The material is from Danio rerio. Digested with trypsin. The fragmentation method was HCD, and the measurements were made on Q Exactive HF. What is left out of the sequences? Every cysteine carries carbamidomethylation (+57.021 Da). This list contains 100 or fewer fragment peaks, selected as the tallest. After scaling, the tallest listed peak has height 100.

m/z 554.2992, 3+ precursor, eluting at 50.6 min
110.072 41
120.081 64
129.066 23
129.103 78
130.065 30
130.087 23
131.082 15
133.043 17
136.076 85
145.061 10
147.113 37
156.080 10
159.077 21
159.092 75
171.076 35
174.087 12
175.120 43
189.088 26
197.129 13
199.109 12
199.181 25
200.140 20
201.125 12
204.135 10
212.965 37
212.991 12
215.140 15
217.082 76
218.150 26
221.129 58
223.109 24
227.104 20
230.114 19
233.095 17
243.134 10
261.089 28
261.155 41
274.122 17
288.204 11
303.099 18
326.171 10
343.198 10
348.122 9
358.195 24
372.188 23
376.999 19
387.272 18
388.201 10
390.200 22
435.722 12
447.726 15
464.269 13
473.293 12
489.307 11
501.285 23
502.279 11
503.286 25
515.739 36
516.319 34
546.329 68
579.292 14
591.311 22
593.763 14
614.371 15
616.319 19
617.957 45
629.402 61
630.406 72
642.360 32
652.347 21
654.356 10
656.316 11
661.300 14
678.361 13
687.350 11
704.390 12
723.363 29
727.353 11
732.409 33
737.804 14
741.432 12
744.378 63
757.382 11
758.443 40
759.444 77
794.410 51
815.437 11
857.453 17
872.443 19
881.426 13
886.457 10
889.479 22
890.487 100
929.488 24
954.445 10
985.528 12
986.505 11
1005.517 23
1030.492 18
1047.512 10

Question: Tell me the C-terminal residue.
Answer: It is lysine (K).

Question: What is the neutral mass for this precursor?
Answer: The calculation (m/z − 1.00728) × 3 returns 1659.876 Da.

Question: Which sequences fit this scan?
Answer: KVCIIGSGNWGSAIAK, firm

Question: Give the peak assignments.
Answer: y1-H2O at 129.103, Imm-W at 159.092, y6 at 546.329, y1 at 147.113, y7 at 732.409, y2 at 218.150, y7-NH3 2+ at 358.195, b9 at 929.488, y1-NH3 at 130.087, b4 at 501.285, y2-H2O at 200.140, y11-NH3 at 1030.492, Imm-C(cam) at 133.043, b5 at 614.371, a4 at 473.293, y2-NH3 at 201.125, y5 at 489.307, b8 at 815.437, y9-NH3 at 886.457, b3 at 388.201, b6-NH3 at 654.356, y11 at 1047.512
Further peaks fit a co-eluting peptide: TFPELDDHHHLGHVDAAFR [z=4] - y1 at 175.120, y5 at 579.292, y6 at 678.361, y8 at 872.443, y9 at 985.528